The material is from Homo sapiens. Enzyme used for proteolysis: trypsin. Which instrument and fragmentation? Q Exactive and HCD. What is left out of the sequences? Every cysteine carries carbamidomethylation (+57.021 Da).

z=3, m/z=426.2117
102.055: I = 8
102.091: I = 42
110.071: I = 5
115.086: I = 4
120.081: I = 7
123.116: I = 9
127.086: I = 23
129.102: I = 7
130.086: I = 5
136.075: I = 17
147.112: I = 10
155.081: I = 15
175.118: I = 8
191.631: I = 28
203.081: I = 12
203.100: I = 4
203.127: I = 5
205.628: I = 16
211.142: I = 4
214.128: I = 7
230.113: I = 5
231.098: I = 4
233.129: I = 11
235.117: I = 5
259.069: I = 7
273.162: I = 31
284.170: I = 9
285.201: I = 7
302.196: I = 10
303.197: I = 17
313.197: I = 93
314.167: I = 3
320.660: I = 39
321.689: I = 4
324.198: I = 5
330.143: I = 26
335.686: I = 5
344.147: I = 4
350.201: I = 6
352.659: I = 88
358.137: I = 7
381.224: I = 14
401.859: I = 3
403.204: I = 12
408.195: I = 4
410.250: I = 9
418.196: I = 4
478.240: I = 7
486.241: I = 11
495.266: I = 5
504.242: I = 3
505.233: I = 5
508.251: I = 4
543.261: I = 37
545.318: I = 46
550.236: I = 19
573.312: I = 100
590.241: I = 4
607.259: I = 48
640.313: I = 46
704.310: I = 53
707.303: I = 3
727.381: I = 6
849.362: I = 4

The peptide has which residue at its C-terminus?
Arginine, symbol R.

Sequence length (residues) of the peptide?
Number of residues: 11.

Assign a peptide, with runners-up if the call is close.
GRVPYPGM(+15.99)NNR, very high

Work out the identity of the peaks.
573.312 [b5] | 313.197 [b3] | 352.659 [y6(2+)] | 704.310 [y6] | 607.259 [y5] | 640.313 [y6-CH4SO] | 545.318 [a5] | 320.660 [y6-CH4SO(2+)] | 543.261 [y5-CH4SO] | 127.086 [internal-PG-CO] | 550.236 [y4] | 136.075 [imm(Y)] | 205.628 [b4(2+)] | 155.081 [internal-PG] | 403.204 [y3] | 486.241 [y4-CH4SO] | 410.250 [b4] | 175.118 [y1] | 285.201 [a3] | 214.128 [b2] | 727.381 [b7] | 335.686 [b6(2+)] | 344.147 [y6-NH3(2+)]

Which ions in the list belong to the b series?
b2, b3, b4, b5, b6 and b7.

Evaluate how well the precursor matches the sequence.
Error -0.8 ppm vs. calculated m/z 426.2120.

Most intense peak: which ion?
Assignment for m/z 573.312: b5, i.e. the first 5 residues (GRVPY), charge 1+.